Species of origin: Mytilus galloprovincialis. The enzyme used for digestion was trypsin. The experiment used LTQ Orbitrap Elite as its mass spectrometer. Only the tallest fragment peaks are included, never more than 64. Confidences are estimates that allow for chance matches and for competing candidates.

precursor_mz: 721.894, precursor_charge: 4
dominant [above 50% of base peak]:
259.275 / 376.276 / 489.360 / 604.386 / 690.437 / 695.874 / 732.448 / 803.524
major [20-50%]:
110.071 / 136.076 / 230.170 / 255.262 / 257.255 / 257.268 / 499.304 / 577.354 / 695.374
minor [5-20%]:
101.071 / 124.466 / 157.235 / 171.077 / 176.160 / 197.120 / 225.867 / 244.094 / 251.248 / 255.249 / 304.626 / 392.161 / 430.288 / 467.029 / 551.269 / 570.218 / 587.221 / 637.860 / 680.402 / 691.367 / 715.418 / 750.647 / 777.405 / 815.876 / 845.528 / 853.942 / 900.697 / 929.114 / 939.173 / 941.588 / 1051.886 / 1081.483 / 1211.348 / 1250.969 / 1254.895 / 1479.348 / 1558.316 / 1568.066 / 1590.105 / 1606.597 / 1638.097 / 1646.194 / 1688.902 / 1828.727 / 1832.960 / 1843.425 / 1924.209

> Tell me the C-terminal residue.
K, that is, lysine.

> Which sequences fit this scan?
[TMT6plex]-TVFIIHGYNDYATSDLIQDIK[TMT6plex]
Match confidence: 99%

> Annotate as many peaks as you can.
y1 at 376.276; y2 at 489.360; y3 at 604.386; y4 at 732.448; y5 at 845.528; b2 at 430.288; b3 at 577.354; b4 at 690.437; b5 at 803.524; b7(2+) at 499.304; b9(2+) at 637.860; b10(2+) at 695.374; y4-17 at 715.418; y6-17 at 941.588; b13-18(2+) at 853.942; int. QD at 244.094; Imm-Q at 101.071; Imm-H at 110.071; Imm-Y at 136.076; cleaved tag at 230.170